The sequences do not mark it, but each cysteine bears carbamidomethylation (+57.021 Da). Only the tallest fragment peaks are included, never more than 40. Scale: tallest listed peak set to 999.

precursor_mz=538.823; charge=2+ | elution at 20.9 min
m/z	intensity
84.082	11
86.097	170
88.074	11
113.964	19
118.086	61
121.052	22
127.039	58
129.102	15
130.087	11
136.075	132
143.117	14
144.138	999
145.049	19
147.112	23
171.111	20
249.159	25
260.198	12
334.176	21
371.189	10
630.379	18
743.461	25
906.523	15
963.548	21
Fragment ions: 86.097 (imm. L/I) | 129.102 (y1-H2O) | 130.087 (y1-NH3) | 136.075 (imm. Y) | 143.117 (a2) | 147.112 (y1) | 171.111 (b2) | 260.198 (y2) | 334.176 (b3) | 371.189 (internal LEQ) | 630.379 (y5) | 743.461 (y6) | 906.523 (y7) | 963.548 (y8)
Candidate: LGYLEQLLK
How sure: fairly confident, 95%
Runners-up: -
Chemical formula: C51H85N11O14 | Monoisotopic mass: 1075.6277 Da

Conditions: Species of origin: Capra hircus. Whey proteomes of goat colostrum, transitional milk and mature milk were compared to assess whether transitional milk could substitute for colostrum in feeding newborn kids. Five pooled samples per lactation stage were analysed by shotgun proteomics. Whey obtained by ultracentrifugation, 30 kDa ultrafiltration, reduction, alkylation, tryptic digestion with ProteaseMAX; reversed-phase peptide mapping column, 0-40% acetonitrile gradient, positive-mode auto MS/MS on Q-TOF. Recorded for this sample: strain: Murciano-Granadina; material: mature milk whey; time: full lactation; method: reversed-phase LC-MS/MS, positive mode, Q-TOF. Proteolysis: trypsin.